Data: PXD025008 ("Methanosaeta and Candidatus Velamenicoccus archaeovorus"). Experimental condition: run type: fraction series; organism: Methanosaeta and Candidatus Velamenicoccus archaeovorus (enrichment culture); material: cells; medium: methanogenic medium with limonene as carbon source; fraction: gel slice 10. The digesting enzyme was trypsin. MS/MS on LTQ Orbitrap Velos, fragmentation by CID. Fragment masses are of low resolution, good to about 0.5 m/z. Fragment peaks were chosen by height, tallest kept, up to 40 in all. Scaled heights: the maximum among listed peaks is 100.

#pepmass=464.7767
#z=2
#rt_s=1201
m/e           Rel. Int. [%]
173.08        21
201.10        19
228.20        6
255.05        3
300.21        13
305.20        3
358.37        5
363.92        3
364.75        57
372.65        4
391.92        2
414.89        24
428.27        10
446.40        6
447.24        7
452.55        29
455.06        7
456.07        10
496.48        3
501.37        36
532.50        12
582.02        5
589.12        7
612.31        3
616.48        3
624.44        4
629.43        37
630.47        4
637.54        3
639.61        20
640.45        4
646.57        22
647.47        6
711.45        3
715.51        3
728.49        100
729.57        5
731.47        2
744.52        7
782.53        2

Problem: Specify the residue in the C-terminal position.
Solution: Lysine [K].

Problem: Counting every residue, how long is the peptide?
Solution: Its length is 9 residues.

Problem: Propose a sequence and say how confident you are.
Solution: SIVQPVSAK, near certain, 99%

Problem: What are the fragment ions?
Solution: y7 = 728.49; y7++ = 364.75; y6 = 629.43; y5 = 501.37; a2 = 173.08; b2 = 201.10; b3 = 300.21; p-H2O++ = 456.07; b4 = 428.27; y7 13C = 729.57; y6 13C = 630.47; b6 = 624.44; y6-NH3 = 612.31; y3 = 305.20; b8 = 782.53

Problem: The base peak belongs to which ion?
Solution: m/z 728.49 is labelled y7, which refers to the last 7 residues (VQPVSAK), charge 1+.

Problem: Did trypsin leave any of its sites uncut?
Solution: Missed sites: 0.